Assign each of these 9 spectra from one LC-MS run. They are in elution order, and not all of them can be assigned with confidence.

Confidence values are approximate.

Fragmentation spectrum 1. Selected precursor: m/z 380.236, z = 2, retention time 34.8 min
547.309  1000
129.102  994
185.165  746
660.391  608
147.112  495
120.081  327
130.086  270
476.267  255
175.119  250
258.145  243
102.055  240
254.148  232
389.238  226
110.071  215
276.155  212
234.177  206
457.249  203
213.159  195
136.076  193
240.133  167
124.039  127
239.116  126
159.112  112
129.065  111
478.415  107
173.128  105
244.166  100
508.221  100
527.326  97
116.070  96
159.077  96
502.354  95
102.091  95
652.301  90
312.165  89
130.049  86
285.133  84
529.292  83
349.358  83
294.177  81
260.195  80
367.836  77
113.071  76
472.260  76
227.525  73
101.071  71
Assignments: 547.309 (y5), 129.102 (y1-H2O), 185.165 (a2), 660.391 (y6), 147.112 (y1), 130.086 (y1-NH3), 476.267 (y4), 258.145 (y2-H2O), 102.055 (imm(E)), 389.238 (y3), 276.155 (y2), 213.159 (b2), 159.077 (AS internal), 529.292 (y5-H2O)
ID: VLASLEK
Est. probability: 90%
Bonds covered: 6 of 6; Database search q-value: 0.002; Organism: Blautia producta

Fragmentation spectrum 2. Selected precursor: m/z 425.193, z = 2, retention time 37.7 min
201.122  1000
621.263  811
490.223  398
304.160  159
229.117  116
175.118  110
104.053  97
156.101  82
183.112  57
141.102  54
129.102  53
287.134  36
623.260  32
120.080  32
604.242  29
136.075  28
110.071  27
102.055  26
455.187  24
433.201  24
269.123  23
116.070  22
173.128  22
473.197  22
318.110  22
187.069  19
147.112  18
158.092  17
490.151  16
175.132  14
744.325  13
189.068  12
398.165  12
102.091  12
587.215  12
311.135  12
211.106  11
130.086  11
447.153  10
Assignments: 201.122 (a2), 621.263 (y5), 490.223 (y4), 304.160 (y2), 229.117 (b2), 175.118 (y1), 104.053 (imm(M)), 287.134 (y2-NH3), 604.242 (y5-NH3), 102.055 (imm(E)), 433.201 (y3), 473.197 (y4-NH3), 318.110 (MGE internal), 187.069 (GE internal), 158.092 (y1-NH3), 189.068 (MG internal), 311.135 (y5++), 211.106 (b2-H2O), 447.153 (MGEE internal)
ID: DIMGEER
Est. probability: 85%
Bonds covered: 5 of 6; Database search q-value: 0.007; Organism: Blautia producta

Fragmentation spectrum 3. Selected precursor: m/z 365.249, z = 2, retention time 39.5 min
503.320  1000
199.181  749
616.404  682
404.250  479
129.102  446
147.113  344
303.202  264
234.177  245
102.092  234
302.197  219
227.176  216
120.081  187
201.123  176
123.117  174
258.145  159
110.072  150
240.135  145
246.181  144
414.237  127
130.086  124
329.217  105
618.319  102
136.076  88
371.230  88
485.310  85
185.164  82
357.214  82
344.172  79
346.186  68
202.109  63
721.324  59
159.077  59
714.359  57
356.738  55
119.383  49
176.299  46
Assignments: 503.320 (y5), 199.181 (a2), 616.404 (y6), 404.250 (y4), 129.102 (y1-H2O), 147.113 (y1), 303.202 (y3), 227.176 (b2), 201.123 (VT internal), 258.145 (VTG internal), 240.135 (VTG-H2O internal), 246.181 (y2), 130.086 (y1-NH3), 371.230 (LVTG internal), 485.310 (y5-H2O), 357.214 (VTGV internal), 159.077 (TG internal), 356.738 (precursor-NH3++)
ID: ILVTGVK
Est. probability: 95%
Bonds covered: 6 of 6; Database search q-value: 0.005; Organism: Blautia producta

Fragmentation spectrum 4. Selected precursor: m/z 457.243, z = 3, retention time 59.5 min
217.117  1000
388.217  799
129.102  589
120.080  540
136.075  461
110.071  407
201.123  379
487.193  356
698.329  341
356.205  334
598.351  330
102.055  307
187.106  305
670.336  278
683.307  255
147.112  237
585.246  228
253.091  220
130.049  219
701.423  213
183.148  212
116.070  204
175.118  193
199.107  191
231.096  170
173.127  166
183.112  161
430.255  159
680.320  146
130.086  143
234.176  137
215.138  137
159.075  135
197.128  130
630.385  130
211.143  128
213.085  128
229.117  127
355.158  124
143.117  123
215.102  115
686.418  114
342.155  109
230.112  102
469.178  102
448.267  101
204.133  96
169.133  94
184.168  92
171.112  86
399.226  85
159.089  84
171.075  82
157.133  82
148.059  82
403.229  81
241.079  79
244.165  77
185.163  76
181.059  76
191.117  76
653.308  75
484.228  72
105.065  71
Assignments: 388.217 (y4), 129.102 (y1-H2O), 120.080 (imm(F)), 110.071 (imm(H)), 487.193 (b4), 598.351 (y6), 187.106 (y2-NH3), 683.307 (b6-H2O), 147.112 (y1), 253.091 (b2), 130.086 (y1-NH3), 342.155 (b6-H2O++), 469.178 (b4-H2O), 204.133 (y2)
ID: HDSFITAPLPSGK
Est. probability: 90%
Bonds covered: 6 of 12; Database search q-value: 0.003; Organism: Blautia producta

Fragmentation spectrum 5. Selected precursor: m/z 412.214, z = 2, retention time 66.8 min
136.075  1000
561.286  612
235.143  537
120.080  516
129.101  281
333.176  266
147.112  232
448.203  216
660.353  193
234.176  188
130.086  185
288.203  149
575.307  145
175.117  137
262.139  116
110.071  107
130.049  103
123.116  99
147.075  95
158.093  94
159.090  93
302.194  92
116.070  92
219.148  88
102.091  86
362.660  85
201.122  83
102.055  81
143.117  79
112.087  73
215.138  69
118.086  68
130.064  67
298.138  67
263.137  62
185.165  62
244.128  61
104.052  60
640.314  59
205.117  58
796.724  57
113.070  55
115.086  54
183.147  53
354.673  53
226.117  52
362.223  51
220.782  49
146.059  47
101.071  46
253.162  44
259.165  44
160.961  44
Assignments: 136.075 (imm(Y)), 561.286 (y5), 235.143 (a2), 129.101 (y1-H2O), 333.176 (y3), 147.112 (y1), 448.203 (y4), 660.353 (y6), 130.086 (y1-NH3), 262.139 (y2), 263.137 (b2), 244.128 (y2-H2O)
ID: YVIDADK
Est. probability: 98%
Bonds covered: 6 of 6; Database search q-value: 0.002; Organism: Blautia producta

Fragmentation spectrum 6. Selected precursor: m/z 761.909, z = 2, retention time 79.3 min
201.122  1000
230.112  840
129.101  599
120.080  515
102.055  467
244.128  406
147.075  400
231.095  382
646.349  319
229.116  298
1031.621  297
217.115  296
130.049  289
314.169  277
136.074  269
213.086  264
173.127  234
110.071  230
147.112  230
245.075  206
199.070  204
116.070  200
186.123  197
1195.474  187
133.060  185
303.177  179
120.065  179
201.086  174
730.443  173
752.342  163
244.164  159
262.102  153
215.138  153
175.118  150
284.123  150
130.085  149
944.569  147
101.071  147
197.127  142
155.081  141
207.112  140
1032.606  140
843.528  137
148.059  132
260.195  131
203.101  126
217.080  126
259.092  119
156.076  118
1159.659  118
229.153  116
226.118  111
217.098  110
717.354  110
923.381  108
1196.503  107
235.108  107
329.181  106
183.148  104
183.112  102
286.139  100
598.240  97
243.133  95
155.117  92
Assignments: 129.101 (y1-H2O), 120.080 (imm(F)), 102.055 (imm(E)), 1031.621 (y9), 147.112 (y1), 730.443 (y6), 130.085 (y1-NH3), 944.569 (y8), 101.071 (imm(Q)), 207.112 (a2), 843.528 (y7), 260.195 (y2), 1159.659 (y11), 217.098 (b2-H2O), 235.108 (b2)
ID: FSEGASTITQQLLK
Est. probability: 98%
Bonds covered: 8 of 13; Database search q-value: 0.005; Organism: Blautia producta

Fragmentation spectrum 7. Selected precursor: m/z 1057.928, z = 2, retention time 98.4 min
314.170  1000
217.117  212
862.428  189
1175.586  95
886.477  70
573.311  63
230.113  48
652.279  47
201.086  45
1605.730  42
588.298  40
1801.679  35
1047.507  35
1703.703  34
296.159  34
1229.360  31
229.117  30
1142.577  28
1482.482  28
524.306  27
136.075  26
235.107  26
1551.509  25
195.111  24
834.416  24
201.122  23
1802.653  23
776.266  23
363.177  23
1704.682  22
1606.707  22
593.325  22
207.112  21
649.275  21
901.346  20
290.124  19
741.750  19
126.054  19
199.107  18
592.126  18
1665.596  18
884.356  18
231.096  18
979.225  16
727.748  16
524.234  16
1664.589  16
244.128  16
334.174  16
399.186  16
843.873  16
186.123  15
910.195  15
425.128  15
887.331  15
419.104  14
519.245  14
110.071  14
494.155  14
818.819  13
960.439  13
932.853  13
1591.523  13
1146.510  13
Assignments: no assignments
ID: unknown

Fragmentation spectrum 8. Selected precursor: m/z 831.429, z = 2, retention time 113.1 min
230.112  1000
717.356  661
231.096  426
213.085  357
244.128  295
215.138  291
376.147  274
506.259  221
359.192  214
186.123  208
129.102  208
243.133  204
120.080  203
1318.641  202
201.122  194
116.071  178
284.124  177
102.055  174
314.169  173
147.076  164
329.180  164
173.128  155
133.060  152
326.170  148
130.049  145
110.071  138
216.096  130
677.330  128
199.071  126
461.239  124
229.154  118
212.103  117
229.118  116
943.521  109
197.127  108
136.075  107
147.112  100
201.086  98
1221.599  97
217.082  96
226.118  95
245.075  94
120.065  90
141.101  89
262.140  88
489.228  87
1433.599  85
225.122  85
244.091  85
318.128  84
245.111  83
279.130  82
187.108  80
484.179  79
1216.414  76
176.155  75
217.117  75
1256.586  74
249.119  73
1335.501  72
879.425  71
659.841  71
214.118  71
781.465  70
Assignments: 717.356 (y6), 244.128 (y2-H2O), 215.138 (a2), 376.147 (PDY internal), 506.259 (y4), 129.102 (y1-H2O), 243.133 (b2), 120.080 (imm(F)), 102.055 (a1), 326.170 (b3-H2O), 943.521 (y8), 136.075 (imm(Y)), 147.112 (y1), 1221.599 (y10), 262.140 (y2), 489.228 (y4-NH3), 225.122 (b2-H2O), 245.111 (y2-NH3), 659.841 (y11++)
ID: ELTPDYIIPNPFDK
Est. probability: 95%
Bonds covered: 8 of 13; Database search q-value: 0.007; Organism: Blautia producta

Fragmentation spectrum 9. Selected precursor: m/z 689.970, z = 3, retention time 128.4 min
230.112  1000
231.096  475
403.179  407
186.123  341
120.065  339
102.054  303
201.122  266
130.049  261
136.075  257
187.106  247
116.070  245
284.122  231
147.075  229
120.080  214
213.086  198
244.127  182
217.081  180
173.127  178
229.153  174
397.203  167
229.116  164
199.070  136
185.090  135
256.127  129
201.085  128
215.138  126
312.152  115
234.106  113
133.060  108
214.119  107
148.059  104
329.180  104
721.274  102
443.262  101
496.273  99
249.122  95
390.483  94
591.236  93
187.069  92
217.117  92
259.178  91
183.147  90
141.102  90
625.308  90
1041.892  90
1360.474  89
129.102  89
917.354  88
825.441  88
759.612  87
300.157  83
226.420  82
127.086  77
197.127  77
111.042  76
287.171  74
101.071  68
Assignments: no assignments
ID: unknown

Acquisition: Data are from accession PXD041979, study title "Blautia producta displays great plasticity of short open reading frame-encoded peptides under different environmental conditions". The material is from Blautia producta ATCC 27340 = DSM 2950. Sample conditions: strain: DSM 2950; genome: CP039126; material: cells; time: exponential phase; medium: YCFA; extract: low-molecular-weight fraction, basic depletion (ACN/TEAB). Protease used: trypsin. The spectra were recorded with HCD fragmentation.